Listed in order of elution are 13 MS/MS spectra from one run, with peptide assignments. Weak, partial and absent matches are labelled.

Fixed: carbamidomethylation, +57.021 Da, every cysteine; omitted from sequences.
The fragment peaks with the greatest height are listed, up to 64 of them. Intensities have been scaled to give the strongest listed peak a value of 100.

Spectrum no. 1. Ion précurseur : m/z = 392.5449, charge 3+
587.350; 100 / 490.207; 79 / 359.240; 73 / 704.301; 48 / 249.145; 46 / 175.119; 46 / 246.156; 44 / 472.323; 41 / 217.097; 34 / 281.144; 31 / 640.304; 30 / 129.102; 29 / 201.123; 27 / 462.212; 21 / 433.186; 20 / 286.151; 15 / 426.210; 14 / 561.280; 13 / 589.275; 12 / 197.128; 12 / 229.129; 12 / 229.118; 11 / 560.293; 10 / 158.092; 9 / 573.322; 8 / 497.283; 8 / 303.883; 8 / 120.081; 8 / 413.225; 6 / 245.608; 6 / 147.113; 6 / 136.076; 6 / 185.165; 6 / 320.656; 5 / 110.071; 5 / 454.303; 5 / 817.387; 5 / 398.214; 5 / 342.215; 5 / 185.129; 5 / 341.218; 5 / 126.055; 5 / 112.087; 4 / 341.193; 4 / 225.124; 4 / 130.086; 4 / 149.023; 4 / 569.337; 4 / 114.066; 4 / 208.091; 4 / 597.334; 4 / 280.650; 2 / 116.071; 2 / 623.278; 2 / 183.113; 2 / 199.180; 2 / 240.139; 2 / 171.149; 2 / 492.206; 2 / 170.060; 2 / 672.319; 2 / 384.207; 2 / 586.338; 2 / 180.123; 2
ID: REM(+15.99)GVDIIAR
Confidence: firm, 99%
Runners-up: none in contention
Molecular formula: C48H86N16O16S; Precursor mass error: +0.0 ppm; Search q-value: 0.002; Order not fixed by the main ion series: R1-E2
Ion assignments: immonium R-17 = 112.087 | y1-17 = 158.092 | y1 = 175.119 | y3(2+) = 180.123 | IA internal = 185.129 | DI-28 internal = 201.123 | b3-18(2+) = 208.091 | b3(2+) = 217.097 | DI internal = 229.118 | y2-17 = 229.129 | b4(2+) = 245.608 | y2 = 246.156 | b2 = 286.151 | y3-17 = 342.215 | y3 = 359.240 | b4-64 = 426.210 | b3 = 433.186 | a4 = 462.212 | y4 = 472.323 | b4 = 490.207 | a5 = 561.280 | y5-18 = 569.337 | y5 = 587.350 | b5 = 589.275 | b6-64 = 640.304 | b6 = 704.301 | b7 = 817.387

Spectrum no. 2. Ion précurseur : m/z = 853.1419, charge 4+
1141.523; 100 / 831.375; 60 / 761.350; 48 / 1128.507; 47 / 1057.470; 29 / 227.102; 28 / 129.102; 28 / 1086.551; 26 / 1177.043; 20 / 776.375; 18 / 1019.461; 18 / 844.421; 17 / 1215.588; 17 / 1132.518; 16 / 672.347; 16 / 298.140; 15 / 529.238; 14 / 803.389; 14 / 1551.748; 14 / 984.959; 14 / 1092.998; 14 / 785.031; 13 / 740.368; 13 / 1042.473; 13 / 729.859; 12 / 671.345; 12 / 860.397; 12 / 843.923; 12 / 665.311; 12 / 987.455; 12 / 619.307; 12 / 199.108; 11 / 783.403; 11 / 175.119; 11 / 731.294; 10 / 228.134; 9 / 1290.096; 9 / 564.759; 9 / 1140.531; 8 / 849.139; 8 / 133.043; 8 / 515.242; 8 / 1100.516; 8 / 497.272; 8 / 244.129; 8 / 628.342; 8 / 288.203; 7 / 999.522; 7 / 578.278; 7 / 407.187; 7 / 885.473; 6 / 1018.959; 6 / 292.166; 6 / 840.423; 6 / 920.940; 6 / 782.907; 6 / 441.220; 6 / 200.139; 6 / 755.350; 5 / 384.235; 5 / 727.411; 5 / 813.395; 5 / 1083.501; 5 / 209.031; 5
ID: NLREGTCPEAPTDECKPVKW(+31.99)CALSHHER
Confidence: fair, 80%
Runners-up: something else (speculative, 20%)
Ion assignments: immonium C(cam) = 133.043 | y1 = 175.119 | PT internal = 199.108 | a2 = 200.139 | PE internal = 227.102 | b2 = 228.134 | PEA internal = 298.140 | b3 = 384.235 | b7-18(2+) = 407.187 | y3 = 441.220 | b9(2+) = 529.238 | b10(2+) = 564.759 | y4 = 578.278 | y5 = 665.311 | b6 = 671.345 | y18(3+) = 761.350 | y12(2+) = 776.375 | y19(3+) = 785.031 | b7 = 831.375 | y13(2+) = 840.423 | y21(3+) = 860.397 | y15(2+) = 984.959 | b18-18(2+) = 1018.959 | b18-17(2+) = 1019.461 | y16(2+) = 1042.473 | b9 = 1057.470 | b19-17(2+) = 1083.501 | y17(2+) = 1092.998 | a10 = 1100.516 | b10 = 1128.507 | y18-18(2+) = 1132.518 | y18(2+) = 1141.523 | y19(2+) = 1177.043 | y21(2+) = 1290.096 | y12 = 1551.748

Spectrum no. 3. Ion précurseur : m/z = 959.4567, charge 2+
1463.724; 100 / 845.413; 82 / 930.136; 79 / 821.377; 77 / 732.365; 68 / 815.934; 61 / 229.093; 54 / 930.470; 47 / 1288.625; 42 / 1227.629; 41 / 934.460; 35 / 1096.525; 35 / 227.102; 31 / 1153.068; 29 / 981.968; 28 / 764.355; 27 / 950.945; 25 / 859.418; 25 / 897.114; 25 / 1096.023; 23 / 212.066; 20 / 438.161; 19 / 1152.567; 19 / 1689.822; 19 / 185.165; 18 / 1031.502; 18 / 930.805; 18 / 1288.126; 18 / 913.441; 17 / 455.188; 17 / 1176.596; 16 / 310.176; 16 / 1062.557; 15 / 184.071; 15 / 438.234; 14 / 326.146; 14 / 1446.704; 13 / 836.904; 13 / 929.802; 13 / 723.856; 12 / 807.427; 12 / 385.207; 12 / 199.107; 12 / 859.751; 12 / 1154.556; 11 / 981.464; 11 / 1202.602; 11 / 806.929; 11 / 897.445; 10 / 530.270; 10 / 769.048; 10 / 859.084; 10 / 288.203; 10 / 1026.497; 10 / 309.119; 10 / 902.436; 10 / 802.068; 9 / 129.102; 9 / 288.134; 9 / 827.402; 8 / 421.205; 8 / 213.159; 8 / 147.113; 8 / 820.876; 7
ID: NNPEPW(+3.99)NKLGPNDQYK
Confidence: good, 90%
Runners-up: none in contention
Molecular formula: C84H124N24O28; Precursor mass error: -1.5 ppm; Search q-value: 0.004; Order not fixed by the main ion series: P5-W6, P11-D13
Ion assignments: y1-18 = 129.102 | y1 = 147.113 | PE-28 internal = 199.107 | b2-17 = 212.066 | PE internal = 227.102 | b2 = 229.093 | PW(+3.99) internal = 288.134 | b3-17 = 309.119 | y2 = 310.176 | b3 = 326.146 | y3-17 = 421.205 | b4-17 = 438.161 | y3 = 438.234 | b4 = 455.188 | PW(+3.99)NK internal = 530.270 | y12-17(2+) = 723.856 | y12(2+) = 732.365 | y6 = 764.355 | y7 = 821.377 | y14-17(2+) = 836.904 | y14(2+) = 845.413 | y15(2+) = 902.436 | y8 = 934.460 | precursor-17(2+) = 950.945 | y9 = 1062.557 | b10 = 1154.556 | y10 = 1176.596 | y12-17 = 1446.704 | y12 = 1463.724 | y14 = 1689.822

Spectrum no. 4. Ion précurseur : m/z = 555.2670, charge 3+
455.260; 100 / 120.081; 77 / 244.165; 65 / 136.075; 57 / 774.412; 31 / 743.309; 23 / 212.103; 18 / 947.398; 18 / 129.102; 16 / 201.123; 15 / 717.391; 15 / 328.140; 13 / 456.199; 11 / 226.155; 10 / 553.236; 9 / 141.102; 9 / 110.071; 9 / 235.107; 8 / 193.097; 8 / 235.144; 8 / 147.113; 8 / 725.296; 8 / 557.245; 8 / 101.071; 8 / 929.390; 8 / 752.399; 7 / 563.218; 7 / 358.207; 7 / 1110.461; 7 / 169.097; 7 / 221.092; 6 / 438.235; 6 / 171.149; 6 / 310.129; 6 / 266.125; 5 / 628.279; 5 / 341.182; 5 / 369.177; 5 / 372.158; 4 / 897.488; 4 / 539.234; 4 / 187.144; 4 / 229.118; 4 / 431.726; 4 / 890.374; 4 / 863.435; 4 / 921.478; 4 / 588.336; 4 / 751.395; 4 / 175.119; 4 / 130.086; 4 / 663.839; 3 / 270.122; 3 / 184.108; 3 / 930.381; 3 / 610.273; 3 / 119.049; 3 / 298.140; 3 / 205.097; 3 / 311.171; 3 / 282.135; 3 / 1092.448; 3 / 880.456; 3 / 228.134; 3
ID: W(+3.99)HQTADFGYVPNPK
Confidence: good, 85%
Runners-up: HW(+3.99)QTADFGYVPNPK (speculative, 5%)
Molecular formula: C77H106N20O22; Precursor mass error: +0.1 ppm; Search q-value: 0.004; Order not fixed by the main ion series: W1-H2
Ion assignments (top candidate): immonium Q = 101.071 | immonium H = 110.071 | immonium F = 120.081 | y1-18 = 129.102 | y1-17 = 130.086 | immonium Y = 136.075 | y1 = 147.113 | PN-28 internal = 184.108 | GY-28 internal = 193.097 | FG internal = 205.097 | PN internal = 212.103 | GY internal = 221.092 | y2-18 = 226.155 | y4(2+) = 228.134 | y2 = 244.165 | HQ internal = 266.125 | b4-18(2+) = 270.122 | b2-18 = 310.129 | VPN internal = 311.171 | b2 = 328.140 | y3-17 = 341.182 | y3 = 358.207 | b6(2+) = 372.158 | y4-17 = 438.235 | y4 = 455.260 | b3 = 456.199 | b4-18 = 539.234 | b4 = 557.245 | b5-18 = 610.273 | b5 = 628.279 | y6 = 717.391 | b6-18 = 725.296 | b6 = 743.309 | y7 = 774.412 | b7 = 890.374 | y8 = 921.478 | b8-18 = 929.390 | b8 = 947.398 | b9-18 = 1092.448 | b9 = 1110.461

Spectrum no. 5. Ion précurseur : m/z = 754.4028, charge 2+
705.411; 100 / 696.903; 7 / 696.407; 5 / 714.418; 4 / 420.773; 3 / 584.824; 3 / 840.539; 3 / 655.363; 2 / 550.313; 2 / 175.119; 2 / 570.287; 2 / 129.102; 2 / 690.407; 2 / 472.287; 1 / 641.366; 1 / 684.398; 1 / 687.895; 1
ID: KLS(+79.97)SGDLRVPVTR
Confidence: good, 90%
Runners-up: KLSS(+79.97)GDLRVPVTR (speculative, 5%)
Molecular formula: C61H111N20O22P; Precursor mass error: -0.6 ppm; Order not fixed by the main ion series: K1-S3, S4-D6, L7-V9, P10-T12
Ion assignments (top candidate): y1 = 175.119 | y7(2+) = 420.773 | y4 = 472.287 | y10(2+) = 550.313 | b6-98 = 570.287 | y11-98(2+) = 584.824 | y12-98(2+) = 641.366 | precursor-98(2+) = 705.411 | y7 = 840.539

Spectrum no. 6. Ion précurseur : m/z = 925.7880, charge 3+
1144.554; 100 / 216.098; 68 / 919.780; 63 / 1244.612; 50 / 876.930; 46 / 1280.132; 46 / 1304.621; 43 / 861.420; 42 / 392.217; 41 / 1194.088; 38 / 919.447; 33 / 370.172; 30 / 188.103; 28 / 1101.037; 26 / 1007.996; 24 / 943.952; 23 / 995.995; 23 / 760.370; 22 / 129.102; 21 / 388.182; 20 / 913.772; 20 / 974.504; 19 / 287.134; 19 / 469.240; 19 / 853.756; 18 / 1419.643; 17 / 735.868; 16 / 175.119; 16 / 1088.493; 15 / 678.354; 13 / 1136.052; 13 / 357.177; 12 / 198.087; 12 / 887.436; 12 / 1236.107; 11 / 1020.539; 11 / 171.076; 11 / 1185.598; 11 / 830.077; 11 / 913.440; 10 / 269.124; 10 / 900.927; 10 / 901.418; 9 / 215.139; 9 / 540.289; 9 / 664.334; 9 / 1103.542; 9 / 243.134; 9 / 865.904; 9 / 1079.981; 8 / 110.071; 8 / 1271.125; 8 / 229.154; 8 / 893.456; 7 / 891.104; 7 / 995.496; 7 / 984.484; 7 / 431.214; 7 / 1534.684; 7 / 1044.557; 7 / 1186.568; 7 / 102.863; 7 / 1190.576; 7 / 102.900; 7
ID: NTATVSWKRPVDDGGSEITGYHVER isolated at M+1
Confidence: firm, 99%
Runners-up: none in contention
Molecular formula: C119H184N36O41; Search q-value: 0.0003; Order not fixed by the main ion series: W7-K8, P10-V11, G20-Y21
Ion assignments: immonium H = 110.071 | y1 = 175.119 | a2 = 188.103 | b2-18 = 198.087 | IT internal = 215.139 | b2 = 216.098 | EI internal = 243.134 | b3-18 = 269.124 | b3 = 287.134 | b4-18 = 370.172 | b4 = 388.182 | y7(2+) = 431.214 | b5-18 = 469.240 | y4 = 540.289 | b12(2+) = 678.354 | b13(2+) = 735.868 | y22(3+) = 830.077 | y23(3+) = 853.756 | y7 = 861.420 | y16(2+) = 865.904 | y24(3+) = 887.436 | b17(2+) = 900.927 | precursor-18(3+) = 919.447 | precursor-17(3+) = 919.780 | y17(2+) = 943.952 | y8 = 974.504 | b19(2+) = 1007.996 | b9 = 1044.557 | y19(2+) = 1101.037 | y9 = 1103.542 | y20-17(2+) = 1136.052 | y20(2+) = 1144.554 | b22(2+) = 1186.568 | y10 = 1190.576 | y21(2+) = 1194.088 | b23(2+) = 1236.107 | y22(2+) = 1244.612 | y23-18(2+) = 1271.125 | y23(2+) = 1280.132 | y12 = 1304.621 | y13 = 1419.643 | y14 = 1534.684

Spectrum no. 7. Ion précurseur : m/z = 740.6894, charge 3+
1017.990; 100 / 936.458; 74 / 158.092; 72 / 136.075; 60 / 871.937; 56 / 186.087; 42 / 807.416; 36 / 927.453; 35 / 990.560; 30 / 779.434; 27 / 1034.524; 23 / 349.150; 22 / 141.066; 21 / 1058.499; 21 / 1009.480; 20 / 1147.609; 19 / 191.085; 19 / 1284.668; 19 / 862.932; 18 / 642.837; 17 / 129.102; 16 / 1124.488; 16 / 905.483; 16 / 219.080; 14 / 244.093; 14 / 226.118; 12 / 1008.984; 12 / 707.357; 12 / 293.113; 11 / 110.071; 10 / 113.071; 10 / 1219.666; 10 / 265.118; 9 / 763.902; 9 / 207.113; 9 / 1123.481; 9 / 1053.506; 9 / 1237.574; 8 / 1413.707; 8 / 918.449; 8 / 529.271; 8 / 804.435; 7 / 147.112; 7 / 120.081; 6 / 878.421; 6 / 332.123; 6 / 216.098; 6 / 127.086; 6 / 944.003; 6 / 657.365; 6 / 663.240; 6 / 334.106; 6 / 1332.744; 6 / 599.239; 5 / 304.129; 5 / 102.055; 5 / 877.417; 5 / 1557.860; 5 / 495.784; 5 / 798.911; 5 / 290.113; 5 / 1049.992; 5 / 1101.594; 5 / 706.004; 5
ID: NAYEESLEHLETFKREN(-17.03)K
Confidence: fair, 75%
Runners-up: something else (speculative, 25%)
Ion assignments: immonium E = 102.055 | immonium H = 110.071 | immonium F = 120.081 | y1-18 = 129.102 | immonium Y = 136.075 | y1 = 147.112 | a2 = 158.092 | b2 = 186.087 | y2-18 = 226.118 | YE-28 internal = 265.118 | YE internal = 293.113 | b3-17 = 332.123 | b3 = 349.150 | y4 = 529.271 | y10(2+) = 642.837 | y5 = 657.365 | y11(2+) = 707.357 | y12(2+) = 763.902 | y6 = 804.435 | y13(2+) = 807.416 | y14-18(2+) = 862.932 | y14(2+) = 871.937 | y7 = 905.483 | y15-18(2+) = 927.453 | y15(2+) = 936.458 | y16-18(2+) = 1008.984 | y16-17(2+) = 1009.480 | y16(2+) = 1017.990 | y8 = 1034.524 | y17(2+) = 1053.506 | y9 = 1147.609 | y10 = 1284.668 | y11 = 1413.707

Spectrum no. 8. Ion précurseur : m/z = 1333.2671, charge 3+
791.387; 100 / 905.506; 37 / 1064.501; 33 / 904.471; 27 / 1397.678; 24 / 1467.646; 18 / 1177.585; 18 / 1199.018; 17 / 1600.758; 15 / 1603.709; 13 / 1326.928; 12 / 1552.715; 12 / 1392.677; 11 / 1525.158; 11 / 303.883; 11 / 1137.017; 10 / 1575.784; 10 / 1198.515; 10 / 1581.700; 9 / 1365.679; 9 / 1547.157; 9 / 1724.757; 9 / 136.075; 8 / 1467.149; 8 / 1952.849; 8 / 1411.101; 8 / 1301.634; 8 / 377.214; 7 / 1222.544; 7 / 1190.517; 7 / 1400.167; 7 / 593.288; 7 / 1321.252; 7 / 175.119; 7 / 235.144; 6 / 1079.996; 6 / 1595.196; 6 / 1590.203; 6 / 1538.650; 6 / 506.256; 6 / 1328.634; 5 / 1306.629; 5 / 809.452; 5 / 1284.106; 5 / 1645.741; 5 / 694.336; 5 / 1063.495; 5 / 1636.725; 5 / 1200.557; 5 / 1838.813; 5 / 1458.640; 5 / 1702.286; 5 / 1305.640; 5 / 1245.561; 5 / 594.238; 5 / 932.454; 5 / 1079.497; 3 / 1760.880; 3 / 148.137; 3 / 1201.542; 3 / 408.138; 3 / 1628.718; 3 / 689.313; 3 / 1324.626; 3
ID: VYDESIQLDHKGTNPCSVNN(+0.98)GDCSQLCLPTSETTR isolated at M+1
Confidence: fair, 65%
Runners-up: VYDESIQLDHKGTNPCSVN(+0.98)NGDCSQLCLPTSETTR isolated at M+1 (speculative, 15%); something else (speculative, 20%)
Ion assignments (top candidate): immonium Y = 136.075 | y1 = 175.119 | a2 = 235.144 | y3 = 377.214 | YDE internal = 408.138 | y4 = 506.256 | y5 = 593.288 | b5 = 594.238 | b6-18 = 689.313 | y6 = 694.336 | y7 = 791.387 | y8 = 904.471 | b9 = 1063.495 | y9 = 1064.501 | b19(2+) = 1079.497 | b19(2+) M+1 = 1079.996 | b20(2+) = 1137.017 | y10 = 1177.585 | y21(2+) = 1199.018 | b10 = 1200.557 | y11 = 1305.640 | precursor-18(3+) = 1326.928 | b11 = 1328.634 | y12 = 1392.677 | b26-17(2+) = 1458.640 | b26(2+) = 1467.149 | y26(2+) = 1467.646 | y27(2+) = 1525.158 | b27-17(2+) = 1538.650 | b27(2+) = 1547.157 | y13 = 1552.715 | y28(2+) = 1581.700 | b28-17(2+) = 1595.196 | b14 = 1600.758 | b28(2+) = 1603.709 | y29-18(2+) = 1636.725 | y29(2+) = 1645.741 | y30(2+) = 1702.286 | y15 = 1724.757

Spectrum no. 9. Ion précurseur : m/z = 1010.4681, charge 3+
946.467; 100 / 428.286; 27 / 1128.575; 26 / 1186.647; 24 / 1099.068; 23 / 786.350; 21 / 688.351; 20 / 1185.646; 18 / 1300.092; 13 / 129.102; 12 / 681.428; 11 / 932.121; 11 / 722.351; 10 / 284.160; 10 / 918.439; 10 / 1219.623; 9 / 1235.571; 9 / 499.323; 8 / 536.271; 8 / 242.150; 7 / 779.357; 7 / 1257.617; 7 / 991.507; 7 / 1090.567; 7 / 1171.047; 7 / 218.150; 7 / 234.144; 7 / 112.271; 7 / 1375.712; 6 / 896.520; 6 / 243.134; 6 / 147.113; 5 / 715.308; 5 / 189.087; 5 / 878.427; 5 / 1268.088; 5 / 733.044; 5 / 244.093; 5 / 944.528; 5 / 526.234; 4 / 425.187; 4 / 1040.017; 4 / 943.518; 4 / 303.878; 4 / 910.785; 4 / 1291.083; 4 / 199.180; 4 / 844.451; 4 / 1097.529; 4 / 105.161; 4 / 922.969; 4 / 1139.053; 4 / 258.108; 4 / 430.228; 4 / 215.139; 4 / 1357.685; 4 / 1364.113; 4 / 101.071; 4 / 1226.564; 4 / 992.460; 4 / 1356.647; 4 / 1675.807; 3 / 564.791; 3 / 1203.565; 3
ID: TSLQEEM(+15.99)DSFSGSQ(+0.98)KVEPITEPEVESK isolated at M+1
Confidence: good, 90%
Runners-up: none in contention
Molecular formula: C127H202N30O53S; Order not fixed by the main ion series: T1-S2, S9-F10, S11-V16, P18-I19, T20-E21, P22-E25
Ion assignments: immonium Q = 101.071 | y1-18 = 129.102 | y1 = 147.113 | b2 = 189.087 | y2 = 234.144 | b3-18 = 284.160 | b4 = 430.228 | y10(2+) = 564.791 | y6 = 688.351 | y8 = 918.439 | y17(2+) = 922.969 | y19(2+) = 1040.017 | y20(2+) = 1097.529 | y10 = 1128.575 | y21(2+) = 1171.047 | y22-64(2+) = 1203.565 | y22-18(2+) = 1226.564 | y22(2+) = 1235.571 | y11 = 1257.617 | y23-64(2+) = 1268.088 | y23-18(2+) = 1291.083 | y23(2+) = 1300.092 | y24(2+) = 1364.113

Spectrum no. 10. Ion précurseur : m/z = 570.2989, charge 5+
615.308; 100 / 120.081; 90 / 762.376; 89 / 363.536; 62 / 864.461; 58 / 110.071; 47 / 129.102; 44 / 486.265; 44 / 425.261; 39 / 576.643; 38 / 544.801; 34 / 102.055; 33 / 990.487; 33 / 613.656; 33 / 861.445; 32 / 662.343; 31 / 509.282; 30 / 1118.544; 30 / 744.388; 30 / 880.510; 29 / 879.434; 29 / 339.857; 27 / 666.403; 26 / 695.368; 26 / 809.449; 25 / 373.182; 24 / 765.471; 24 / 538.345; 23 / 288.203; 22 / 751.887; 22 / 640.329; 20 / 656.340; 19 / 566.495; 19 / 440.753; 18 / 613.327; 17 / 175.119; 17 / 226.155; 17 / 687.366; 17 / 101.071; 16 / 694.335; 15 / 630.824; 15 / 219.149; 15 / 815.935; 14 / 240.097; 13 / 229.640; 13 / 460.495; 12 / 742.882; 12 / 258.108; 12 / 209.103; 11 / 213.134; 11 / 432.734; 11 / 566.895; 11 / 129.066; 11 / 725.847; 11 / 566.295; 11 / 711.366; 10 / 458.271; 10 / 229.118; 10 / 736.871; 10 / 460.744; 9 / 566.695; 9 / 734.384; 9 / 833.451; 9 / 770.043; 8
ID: SRELEFVEQPKELGDAHDVQIHLR isolated at M+2
Confidence: firm, 99%
Runners-up: none in contention
Molecular formula: C124H197N37O40; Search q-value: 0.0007; Order not fixed by the main ion series: S1-E3, G14-D15
Ion assignments: immonium Q = 101.071 | immonium E = 102.055 | immonium H = 110.071 | immonium F = 120.081 | y1 = 175.119 | AH internal = 209.103 | y3(2+) = 213.134 | PK internal = 226.155 | VE internal = 229.118 | EQ-18 internal = 240.097 | EQ internal = 258.108 | y2 = 288.203 | y8(3+) = 339.857 | y9(3+) = 363.536 | b3 = 373.182 | y3 = 425.261 | y7(2+) = 440.753 | a4 = 458.271 | b4 = 486.265 | y8(2+) = 509.282 | y4 = 538.345 | y9(2+) = 544.801 | precursor-18(5+) = 566.295 | precursor-17(5+) = 566.495 | precursor-17(5+) M+1 = 566.695 | precursor-17(5+) M+2 = 566.895 | y15(3+) = 576.643 | b5 = 615.308 | y11(2+) = 630.824 | PKELGD internal = 640.329 | y17(3+) = 662.343 | y5 = 666.403 | y12(2+) = 687.366 | b18(3+) = 694.335 | y18(3+) = 695.368 | a6 = 734.384 | b12(2+) = 736.871 | y13-18(2+) = 742.882 | y19(3+) = 744.388 | y13(2+) = 751.887 | b6 = 762.376 | y6 = 765.471 | b20(3+) = 770.043 | y14(2+) = 815.935 | a7 = 833.451 | b7 = 861.445 | y15(2+) = 864.461 | b15(2+) = 879.434 | b8 = 990.487 | b9 = 1118.544

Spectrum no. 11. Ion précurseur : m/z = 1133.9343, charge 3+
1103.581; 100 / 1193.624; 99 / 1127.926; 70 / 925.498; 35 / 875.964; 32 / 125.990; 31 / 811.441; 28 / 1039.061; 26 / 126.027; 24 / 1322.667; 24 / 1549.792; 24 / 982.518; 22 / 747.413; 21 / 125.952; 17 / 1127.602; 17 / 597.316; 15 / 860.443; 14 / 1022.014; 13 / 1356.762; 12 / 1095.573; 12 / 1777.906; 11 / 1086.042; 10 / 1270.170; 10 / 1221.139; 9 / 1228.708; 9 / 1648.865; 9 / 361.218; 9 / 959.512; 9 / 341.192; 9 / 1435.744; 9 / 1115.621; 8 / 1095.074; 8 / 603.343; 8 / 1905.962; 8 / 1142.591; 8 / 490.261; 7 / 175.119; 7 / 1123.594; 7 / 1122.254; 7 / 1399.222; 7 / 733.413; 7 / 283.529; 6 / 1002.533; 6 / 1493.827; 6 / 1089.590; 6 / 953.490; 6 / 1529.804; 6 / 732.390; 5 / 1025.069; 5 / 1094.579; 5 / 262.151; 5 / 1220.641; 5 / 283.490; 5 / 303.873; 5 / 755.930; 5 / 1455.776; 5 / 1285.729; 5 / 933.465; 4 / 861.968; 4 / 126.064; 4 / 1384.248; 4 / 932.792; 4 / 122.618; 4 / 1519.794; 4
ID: SPRPSSYKVILGAHQEVNLEPHVQEIEVSR isolated at M+1
Confidence: firm, 99%
Runners-up: none in contention
Molecular formula: C149H240N44O47; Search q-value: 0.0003; Order not fixed by the main ion series: S1-R3, P4-V9, P21-H22
Ion assignments: y1 = 175.119 | y2 = 262.151 | b3 = 341.192 | y3 = 361.218 | y4 = 490.261 | y10(2+) = 597.316 | y5 = 603.343 | y6 = 732.390 | b14(2+) = 747.413 | b15(2+) = 811.441 | y7 = 860.443 | b16(2+) = 875.964 | b17(2+) = 925.498 | y16(2+) = 953.490 | y8 = 959.512 | b18(2+) = 982.518 | b9 = 1002.533 | y17(2+) = 1022.014 | b19(2+) = 1039.061 | y19(2+) = 1086.042 | b20-18(2+) = 1094.579 | b20-17(2+) = 1095.074 | b20-17(2+) M+1 = 1095.573 | b20(2+) = 1103.581 | b10 = 1115.621 | precursor-18(3+) = 1127.602 | precursor-17(3+) = 1127.926 | y20(2+) = 1142.591 | y10 = 1193.624 | b22(2+) = 1220.641 | b22(2+) M+1 = 1221.139 | b11 = 1228.708 | b23(2+) = 1270.170 | b12 = 1285.729 | y11 = 1322.667 | b13 = 1356.762 | y12 = 1435.744 | b14 = 1493.827 | b27(2+) = 1519.794 | y27(2+) = 1529.804 | y13 = 1549.792 | y14 = 1648.865 | y15 = 1777.906 | y16 = 1905.962

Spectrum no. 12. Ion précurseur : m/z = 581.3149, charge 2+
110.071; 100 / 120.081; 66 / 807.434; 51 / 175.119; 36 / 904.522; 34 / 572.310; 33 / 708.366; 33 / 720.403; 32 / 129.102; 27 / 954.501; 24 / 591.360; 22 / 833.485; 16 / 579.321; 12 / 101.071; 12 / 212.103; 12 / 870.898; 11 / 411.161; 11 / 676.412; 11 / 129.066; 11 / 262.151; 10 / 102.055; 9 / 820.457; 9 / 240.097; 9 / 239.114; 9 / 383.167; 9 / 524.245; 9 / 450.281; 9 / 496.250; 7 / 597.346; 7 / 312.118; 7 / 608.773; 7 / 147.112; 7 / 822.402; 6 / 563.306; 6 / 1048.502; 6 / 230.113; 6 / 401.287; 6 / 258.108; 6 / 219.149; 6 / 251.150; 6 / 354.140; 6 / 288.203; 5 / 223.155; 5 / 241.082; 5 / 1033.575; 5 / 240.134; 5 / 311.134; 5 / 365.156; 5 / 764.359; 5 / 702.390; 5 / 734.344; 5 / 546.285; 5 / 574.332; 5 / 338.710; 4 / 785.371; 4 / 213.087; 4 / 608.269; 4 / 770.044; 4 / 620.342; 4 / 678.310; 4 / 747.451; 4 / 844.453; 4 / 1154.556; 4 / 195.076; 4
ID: QEALEW(+3.99)LIR
Confidence: good, 90%
Runners-up: none in contention
Molecular formula: C52H84N14O16; Precursor mass error: -3.2 ppm; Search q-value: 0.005; Order not fixed by the main ion series: none
Ion assignments: a1 = 101.071 | immonium E = 102.055 | y1 = 175.119 | a2 = 230.113 | b2-18 = 240.097 | b2-17 = 241.082 | b2 = 258.108 | y2 = 288.203 | b3-18 = 311.134 | b3-17 = 312.118 | y3 = 401.287 | precursor-18(2+) = 572.310 | y4-17 = 574.332 | y4 = 591.360 | y5-18 = 702.390 | y5 = 720.403 | y6 = 833.485 | y7 = 904.522 | y8 = 1033.575

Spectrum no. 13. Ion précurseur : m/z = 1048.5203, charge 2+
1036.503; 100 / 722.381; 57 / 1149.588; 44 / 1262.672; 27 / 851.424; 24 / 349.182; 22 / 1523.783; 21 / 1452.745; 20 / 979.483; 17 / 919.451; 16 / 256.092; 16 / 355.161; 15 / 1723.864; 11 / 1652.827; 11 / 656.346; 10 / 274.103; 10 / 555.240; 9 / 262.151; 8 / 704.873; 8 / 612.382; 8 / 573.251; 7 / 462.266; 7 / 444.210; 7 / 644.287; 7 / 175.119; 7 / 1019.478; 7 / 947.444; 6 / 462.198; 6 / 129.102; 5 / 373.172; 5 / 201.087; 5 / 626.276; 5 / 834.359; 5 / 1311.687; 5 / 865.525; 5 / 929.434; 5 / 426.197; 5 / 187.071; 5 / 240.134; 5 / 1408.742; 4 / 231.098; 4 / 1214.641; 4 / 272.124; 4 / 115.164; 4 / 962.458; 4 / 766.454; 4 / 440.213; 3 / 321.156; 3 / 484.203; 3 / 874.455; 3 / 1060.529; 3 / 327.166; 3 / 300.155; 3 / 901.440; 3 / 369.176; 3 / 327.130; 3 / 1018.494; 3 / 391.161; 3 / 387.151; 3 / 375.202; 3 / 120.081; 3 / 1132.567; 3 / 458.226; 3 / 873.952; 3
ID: DASVAEAW(+3.99)LLGQEPYLSSR
Confidence: good, 90%
Runners-up: none in contention
Molecular formula: C92H142N24O32; Precursor mass error: +1.8 ppm; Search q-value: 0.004; Order not fixed by the main ion series: D1-A2, P14-Y15
Ion assignments: y1 = 175.119 | b2 = 187.071 | AE internal = 201.087 | b3-18 = 256.092 | y2 = 262.151 | AEA internal = 272.124 | b3 = 274.103 | VAE internal = 300.155 | y3 = 349.182 | b4-18 = 355.161 | b4 = 373.172 | AW(+3.99)L internal = 375.202 | EAW(+3.99) internal = 391.161 | b5-18 = 426.197 | b5 = 444.210 | AEAW(+3.99) internal = 462.198 | y4 = 462.266 | b6-18 = 555.240 | b6 = 573.251 | b7-18 = 626.276 | b7 = 644.287 | y6 = 722.381 | b8 = 834.359 | y7 = 851.424 | a9 = 919.451 | b9-18 = 929.434 | b9 = 947.444 | y8-17 = 962.458 | y8 = 979.483 | y9-18 = 1018.494 | y9-17 = 1019.478 | y9 = 1036.503 | b10 = 1060.529 | y10-17 = 1132.567 | y10 = 1149.588 | y11 = 1262.672 | y12 = 1452.745 | y13 = 1523.783 | y14 = 1652.827 | y15 = 1723.864

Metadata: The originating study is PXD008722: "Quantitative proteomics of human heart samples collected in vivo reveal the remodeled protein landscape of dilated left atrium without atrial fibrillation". The sample was prepared from Homo sapiens. Digestion enzyme: trypsin. Acquisition details: instrument Q Exactive, fragmentation HCD.